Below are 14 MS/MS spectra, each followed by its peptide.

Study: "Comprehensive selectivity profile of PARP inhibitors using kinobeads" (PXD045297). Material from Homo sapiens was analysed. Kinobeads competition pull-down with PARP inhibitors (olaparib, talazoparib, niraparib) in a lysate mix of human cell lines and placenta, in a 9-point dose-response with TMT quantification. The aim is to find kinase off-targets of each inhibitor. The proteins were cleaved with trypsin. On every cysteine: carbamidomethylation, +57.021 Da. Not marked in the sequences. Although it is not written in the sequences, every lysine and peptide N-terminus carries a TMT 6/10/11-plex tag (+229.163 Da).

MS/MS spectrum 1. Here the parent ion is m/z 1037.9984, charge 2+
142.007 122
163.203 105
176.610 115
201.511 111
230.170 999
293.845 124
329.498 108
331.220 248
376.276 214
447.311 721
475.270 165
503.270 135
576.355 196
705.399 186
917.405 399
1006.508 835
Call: EGSM[Oxidation]SEDEFIEEAK, very likely
Explained peaks:
whole tag 230.170
y2 447.311
b7-CH4SO 917.405
a1 331.220
y1 376.276
y3 576.355
y4 705.399
a3 475.270
b3 503.270

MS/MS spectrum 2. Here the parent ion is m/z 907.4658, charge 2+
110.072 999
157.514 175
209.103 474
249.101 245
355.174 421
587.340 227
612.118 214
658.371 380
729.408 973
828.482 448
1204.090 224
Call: SGAAAAAVTTETAQHAQ, very likely
Explained peaks:
H immonium 110.072
b7 729.408
internal HA 209.103
b8 828.482
y3 355.174
b6 658.371
b5 587.340

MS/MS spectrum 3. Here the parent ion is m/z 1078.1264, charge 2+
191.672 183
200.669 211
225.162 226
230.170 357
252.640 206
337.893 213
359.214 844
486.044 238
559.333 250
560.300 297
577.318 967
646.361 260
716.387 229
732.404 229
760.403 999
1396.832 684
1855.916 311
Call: ELSSNPPLATILIPPHAR, very likely
Explained peaks:
b5 760.403
y5 577.318
b1 359.214
whole tag 230.170
y5-NH3 560.300
b4 646.361
b3 559.333
a5 732.404

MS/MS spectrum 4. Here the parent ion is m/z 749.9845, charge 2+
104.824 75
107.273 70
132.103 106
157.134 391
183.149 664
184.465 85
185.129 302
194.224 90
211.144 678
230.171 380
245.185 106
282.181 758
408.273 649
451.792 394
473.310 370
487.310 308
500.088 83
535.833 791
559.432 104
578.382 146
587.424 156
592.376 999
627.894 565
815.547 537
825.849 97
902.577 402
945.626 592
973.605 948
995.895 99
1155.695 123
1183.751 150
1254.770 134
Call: KIDSAPLALL, near certain
Explained peaks:
b7 2+ 592.376
b5 973.605
b6 2+ 535.833
internal APL 282.181
internal PL 211.144
internal PL-CO 183.149
b8 2+ 627.894
b3 815.547
b4 902.577
internal LA-CO 157.134
whole tag 230.171
b5 2+ 487.310
internal LA 185.129
b1 587.424
b7 1183.751
b8 1254.770
y1 132.103
y2 245.185
a1 559.432

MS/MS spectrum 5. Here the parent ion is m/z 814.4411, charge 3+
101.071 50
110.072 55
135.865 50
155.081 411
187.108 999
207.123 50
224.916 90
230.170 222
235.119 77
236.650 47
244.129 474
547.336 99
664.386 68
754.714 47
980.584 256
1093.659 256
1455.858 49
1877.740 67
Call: KYTELPHGAISEDQAVGPA, very likely
Explained peaks:
y2 187.108
y3 244.129
internal GP 155.081
b4 980.584
b5 1093.659
whole tag 230.170
b5 2+ 547.336
internal PH 235.119
b7 2+ 664.386
H immonium 110.072
internal PH-CO 207.123
Q immonium 101.071
b9 1455.858

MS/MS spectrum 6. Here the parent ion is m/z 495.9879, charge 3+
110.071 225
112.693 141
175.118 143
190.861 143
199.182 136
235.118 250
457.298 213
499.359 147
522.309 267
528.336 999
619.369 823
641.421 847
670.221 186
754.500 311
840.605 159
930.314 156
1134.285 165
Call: LNAILIPPHLR, near certain
Explained peaks:
b3 528.336
b4 641.421
y5 619.369
b5 754.500
y4 522.309
internal PH 235.118
H immonium 110.071
b2 457.298
y1 175.118

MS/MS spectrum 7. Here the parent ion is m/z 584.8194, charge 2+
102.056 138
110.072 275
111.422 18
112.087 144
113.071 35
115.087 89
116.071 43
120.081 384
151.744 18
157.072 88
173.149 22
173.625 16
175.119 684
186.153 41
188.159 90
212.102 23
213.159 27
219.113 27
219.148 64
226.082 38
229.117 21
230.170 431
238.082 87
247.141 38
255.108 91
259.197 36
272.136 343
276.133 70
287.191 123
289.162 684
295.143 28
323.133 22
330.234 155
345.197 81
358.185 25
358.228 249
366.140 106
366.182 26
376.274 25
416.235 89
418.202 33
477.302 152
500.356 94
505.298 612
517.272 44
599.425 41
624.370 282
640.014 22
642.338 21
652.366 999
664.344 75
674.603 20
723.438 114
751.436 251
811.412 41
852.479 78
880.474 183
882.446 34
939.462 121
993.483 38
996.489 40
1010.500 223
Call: GAFFVENR, near certain
Explained peaks:
b4 652.366
y1 175.119
y2 289.162
b3 505.298
whole tag 230.170
F immonium 120.081
y2-NH3 272.136
a4 624.370
b5 751.436
b2 358.228
b6 880.474
a2 330.234
a3 477.302
R-NH3 immonium 112.087
E immonium 102.056
b1 287.191
a5 723.438
a6 852.479
y5 664.344
y4 517.272
y6 811.412
a1 259.197
y7 882.446
y3 418.202
internal FF 295.143
internal AF 219.113
internal AFF 366.182
internal VE 229.117

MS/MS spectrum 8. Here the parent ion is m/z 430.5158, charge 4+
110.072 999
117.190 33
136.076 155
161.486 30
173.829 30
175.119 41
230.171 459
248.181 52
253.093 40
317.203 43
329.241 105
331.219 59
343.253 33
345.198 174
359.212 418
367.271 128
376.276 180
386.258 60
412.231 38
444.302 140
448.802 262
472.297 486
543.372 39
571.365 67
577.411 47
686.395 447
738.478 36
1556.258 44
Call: ELVDHYKK, near certain
Explained peaks:
H immonium 110.072
b2 472.297
whole tag 230.171
b4 686.395
b1 359.212
y3 2+ 448.802
y1 376.276
Y immonium 136.076
a2 444.302
y2 2+ 367.271
b3 571.365
a1 331.219
internal DH 253.093
a3 543.372
b5 2+ 412.231

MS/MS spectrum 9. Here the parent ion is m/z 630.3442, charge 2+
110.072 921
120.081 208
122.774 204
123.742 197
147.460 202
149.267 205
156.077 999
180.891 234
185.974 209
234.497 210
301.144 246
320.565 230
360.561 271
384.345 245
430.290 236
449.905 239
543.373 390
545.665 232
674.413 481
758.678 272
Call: LSLMPWFH, very likely
Explained peaks:
y1 156.077
H immonium 110.072
b4 674.413
b3 543.373
b2 430.290
F immonium 120.081

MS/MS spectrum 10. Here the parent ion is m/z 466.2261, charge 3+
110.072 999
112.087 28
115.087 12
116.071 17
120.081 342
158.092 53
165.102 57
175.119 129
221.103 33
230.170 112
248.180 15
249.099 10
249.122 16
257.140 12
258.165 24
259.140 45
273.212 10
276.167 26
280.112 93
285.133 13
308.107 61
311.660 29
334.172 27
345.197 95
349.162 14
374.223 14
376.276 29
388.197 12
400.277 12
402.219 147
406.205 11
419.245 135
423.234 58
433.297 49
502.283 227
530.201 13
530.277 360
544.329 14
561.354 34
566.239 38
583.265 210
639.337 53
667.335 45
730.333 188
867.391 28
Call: DGQHFCFTR, near certain
Explained peaks:
H immonium 110.072
b3 530.277
F immonium 120.081
a3 502.283
y4 583.265
y5 730.333
b2 402.219
y1 175.119
whole tag 230.170
b1 345.197
internal FC-CO 280.112
internal FC 308.107
y3 423.234
y1-NH3 158.092
a4 639.337
y2-NH3 259.140
b4 667.335
y4-NH3 566.239
y6 867.391
R-NH3 immonium 112.087
b4 2+ 334.172
y2 276.167
internal FT 249.122
a2 374.223
internal HF 285.133
internal HF-CO 257.140
y3-NH3 406.205

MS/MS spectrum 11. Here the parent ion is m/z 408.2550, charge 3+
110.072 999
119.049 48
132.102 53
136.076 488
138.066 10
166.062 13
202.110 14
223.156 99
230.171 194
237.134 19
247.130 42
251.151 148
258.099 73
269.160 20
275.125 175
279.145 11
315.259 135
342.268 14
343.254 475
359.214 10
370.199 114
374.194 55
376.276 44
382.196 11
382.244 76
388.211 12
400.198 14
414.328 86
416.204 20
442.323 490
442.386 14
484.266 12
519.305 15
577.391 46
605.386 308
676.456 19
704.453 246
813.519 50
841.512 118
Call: LVYVHHLL, near certain
Explained peaks:
H immonium 110.072
b2 442.323
Y immonium 136.076
b1 343.254
b3 605.386
b4 704.453
whole tag 230.171
internal HH 275.125
internal HL 251.151
a1 315.259
b5 841.512
internal HL-CO 223.156
a2 414.328
y3 382.244
internal VHH 374.194
y1 132.102
a5 813.519
a3 577.391
internal HH-CO 247.130
a4 676.456
internal VH 237.134
y4 519.305
internal YVH 400.198
internal HHL 388.211

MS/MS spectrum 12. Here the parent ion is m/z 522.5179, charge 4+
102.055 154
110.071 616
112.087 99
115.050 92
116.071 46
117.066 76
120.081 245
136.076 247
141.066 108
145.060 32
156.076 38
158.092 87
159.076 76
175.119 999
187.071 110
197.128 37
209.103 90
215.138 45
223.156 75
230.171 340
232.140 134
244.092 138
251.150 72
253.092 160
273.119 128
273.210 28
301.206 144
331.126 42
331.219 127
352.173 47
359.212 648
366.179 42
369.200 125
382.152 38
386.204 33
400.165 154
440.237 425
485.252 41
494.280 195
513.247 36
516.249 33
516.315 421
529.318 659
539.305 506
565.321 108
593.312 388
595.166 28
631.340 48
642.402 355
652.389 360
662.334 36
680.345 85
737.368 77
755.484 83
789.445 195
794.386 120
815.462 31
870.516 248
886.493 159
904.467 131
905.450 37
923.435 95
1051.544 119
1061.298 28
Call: EYASGGEIFDHLVAHGR, near certain
Explained peaks:
y1 175.119
b1 359.212
H immonium 110.071
y5 539.305
y4 440.237
b3 593.312
y6 652.389
whole tag 230.171
Y immonium 136.076
F immonium 120.081
y7 789.445
a2 494.280
internal DH 253.092
internal FDH 400.165
E immonium 102.055
internal GGE 244.092
y2 232.140
y8 904.467
internal ASGG 273.119
a1 331.219
y3 369.200
b6 794.386
y9 1051.544
internal GE 187.071
internal AS-H2O 141.066
a3 565.321
R-NH3 immonium 112.087
b7 923.435
internal GG 115.050
internal AH 209.103
y1-NH3 158.092
b4 680.345
b5 737.368
internal SG-CO 117.066
internal AS 159.076
internal HL-CO 223.156
internal HL 251.150
y3-NH3 352.173
internal SGGE 331.126
internal DHL 366.179
internal IFDH 513.247
b4-H2O 662.334
internal SG 145.060

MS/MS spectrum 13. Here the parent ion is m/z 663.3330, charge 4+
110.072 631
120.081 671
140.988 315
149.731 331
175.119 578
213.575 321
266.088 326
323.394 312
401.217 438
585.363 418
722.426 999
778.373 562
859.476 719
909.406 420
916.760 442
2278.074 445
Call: QNLHHPGIVNLECMFETPER, very likely
Explained peaks:
b4 722.426
b5 859.476
F immonium 120.081
H immonium 110.072
y1 175.119
y6 778.373
y3 401.217
y7 909.406
b3 585.363

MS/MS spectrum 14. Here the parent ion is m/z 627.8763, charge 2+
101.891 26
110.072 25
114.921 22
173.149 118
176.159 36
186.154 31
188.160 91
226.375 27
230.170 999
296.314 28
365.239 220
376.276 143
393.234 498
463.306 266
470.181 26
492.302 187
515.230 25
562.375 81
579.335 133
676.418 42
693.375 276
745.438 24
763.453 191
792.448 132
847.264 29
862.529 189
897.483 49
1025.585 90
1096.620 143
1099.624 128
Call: YVSNVSK, near certain
Explained peaks:
whole tag 230.170
b1 393.234
b4 693.375
y2 463.306
a1 365.239
y5 763.453
y6 862.529
b2 492.302
y1 376.276
b3 579.335
b5 792.448
y3 562.375
y4 676.418
y5-H2O 745.438